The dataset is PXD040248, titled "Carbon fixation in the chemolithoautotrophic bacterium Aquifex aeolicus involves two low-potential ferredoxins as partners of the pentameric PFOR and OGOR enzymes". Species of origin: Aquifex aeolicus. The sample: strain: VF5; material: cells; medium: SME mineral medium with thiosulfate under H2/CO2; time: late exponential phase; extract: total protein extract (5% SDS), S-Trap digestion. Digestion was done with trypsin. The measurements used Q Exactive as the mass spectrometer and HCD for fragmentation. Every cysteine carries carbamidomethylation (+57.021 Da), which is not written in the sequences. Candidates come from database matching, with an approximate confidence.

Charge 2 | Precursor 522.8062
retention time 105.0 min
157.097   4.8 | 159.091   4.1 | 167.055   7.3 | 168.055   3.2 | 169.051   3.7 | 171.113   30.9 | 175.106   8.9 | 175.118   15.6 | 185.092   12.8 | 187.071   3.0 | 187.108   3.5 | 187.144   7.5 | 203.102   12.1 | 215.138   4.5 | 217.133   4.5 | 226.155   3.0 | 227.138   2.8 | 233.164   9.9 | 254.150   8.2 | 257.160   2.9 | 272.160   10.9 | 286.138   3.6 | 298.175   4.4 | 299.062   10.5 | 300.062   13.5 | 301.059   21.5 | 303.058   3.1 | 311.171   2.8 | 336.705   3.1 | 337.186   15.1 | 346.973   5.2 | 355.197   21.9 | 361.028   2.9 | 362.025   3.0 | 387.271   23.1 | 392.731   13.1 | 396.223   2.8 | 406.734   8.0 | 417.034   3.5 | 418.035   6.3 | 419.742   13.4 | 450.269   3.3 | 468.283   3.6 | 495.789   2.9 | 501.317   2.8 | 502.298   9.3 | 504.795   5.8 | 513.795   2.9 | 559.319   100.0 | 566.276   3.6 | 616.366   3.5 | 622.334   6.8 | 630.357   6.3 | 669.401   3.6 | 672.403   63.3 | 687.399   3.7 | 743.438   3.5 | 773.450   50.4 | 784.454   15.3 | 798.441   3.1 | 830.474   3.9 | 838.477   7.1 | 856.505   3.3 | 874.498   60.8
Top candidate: GITTIGDLVR
Estimated probability: 99%
PTMs: none
Calculated monoisotopic mass: 1043.5975 Da
Intensity explained: 64%
Bonds covered: 7 of 9
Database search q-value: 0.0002
Peptide ends: one end was not made by the enzyme
Residues whose order the peaks leave open: G1-I2, L8-V9
Marked peaks: b2 at 171.113; int TT-CO at 175.106; y1 at 175.118; int TT-H2O at 185.092; int IT-CO at 187.144; int TT at 203.102; int IT at 215.138; b3-H2O at 254.150; y2-NH3 at 257.160; b3 at 272.160; int IGD at 286.138; y6^2+ at 336.705; b4-H2O at 355.197; y3 at 387.271; b5-H2O at 468.283; y4 at 502.298; parent-H2O^2+ at 513.795; y5 at 559.319; y6 at 672.403; y7 at 773.450; y8 at 874.498